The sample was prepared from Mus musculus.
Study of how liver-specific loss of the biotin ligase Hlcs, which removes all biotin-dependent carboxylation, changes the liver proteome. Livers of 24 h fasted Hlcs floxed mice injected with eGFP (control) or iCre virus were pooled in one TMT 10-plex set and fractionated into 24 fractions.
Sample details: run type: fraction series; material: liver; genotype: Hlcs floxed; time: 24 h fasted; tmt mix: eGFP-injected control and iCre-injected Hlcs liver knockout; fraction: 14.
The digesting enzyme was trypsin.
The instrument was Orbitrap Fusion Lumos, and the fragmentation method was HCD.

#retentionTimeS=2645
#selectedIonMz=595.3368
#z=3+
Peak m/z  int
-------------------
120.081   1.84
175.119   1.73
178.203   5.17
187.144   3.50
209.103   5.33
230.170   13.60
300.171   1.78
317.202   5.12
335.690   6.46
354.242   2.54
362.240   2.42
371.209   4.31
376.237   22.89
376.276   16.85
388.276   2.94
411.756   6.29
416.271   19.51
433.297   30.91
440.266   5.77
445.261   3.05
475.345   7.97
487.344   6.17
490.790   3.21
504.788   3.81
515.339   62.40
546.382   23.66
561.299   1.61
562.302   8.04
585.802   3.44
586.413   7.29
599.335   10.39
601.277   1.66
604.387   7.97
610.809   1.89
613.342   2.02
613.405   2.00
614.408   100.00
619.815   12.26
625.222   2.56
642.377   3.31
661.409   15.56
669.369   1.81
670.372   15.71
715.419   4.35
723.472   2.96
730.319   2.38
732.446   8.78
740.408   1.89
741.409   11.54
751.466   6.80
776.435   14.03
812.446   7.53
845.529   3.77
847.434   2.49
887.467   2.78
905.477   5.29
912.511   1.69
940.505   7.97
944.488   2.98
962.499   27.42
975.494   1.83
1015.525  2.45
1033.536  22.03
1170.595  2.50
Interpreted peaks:
- 376.276: y1 +K(+229.16)
- 433.297: y2 +G
- 546.382: y3 +L
- 661.409: y4 +D
- 776.435: y5 +D
- 905.477: y6 +E
- 962.499: y7 +G
- 1033.536: y8 +A
- 1170.595: y9 +H
- 585.802: y9++
- 317.202: b1 +(+229.16)-S
- 416.271: b2 +V
- 515.339: b3 +V
- 614.408: b4 +V
- 751.466: b5 +H
- 376.237: b5++
- 411.756: b6++ +A
- 440.266: b7++ +G
- 504.788: b8++ +E
- 562.302: b9++ +D
- 619.815: b10++ +D
- 887.467: y6-H2O
- 944.488: y7-H2O
- 1015.525: y8-H2O
- 610.809: b10-H2O++
- 388.276: a2
- 487.344: a3
- 586.413: a4
- 723.472: a5
- 209.103: internal-HA
- 230.170: tag ion
Proposed sequence: (+229.16)-SVVVHAGEDDLGK(+229.16) 0.99
Explained intensity: 76% | Backbone bonds with an ion: 12 of 12 | From protein: Extracellular superoxide dismutase [Cu-Zn] (Sod3, O09164) | Species: Mus musculus | Neutral mass: 1782.989 Da | Order taken from the database: none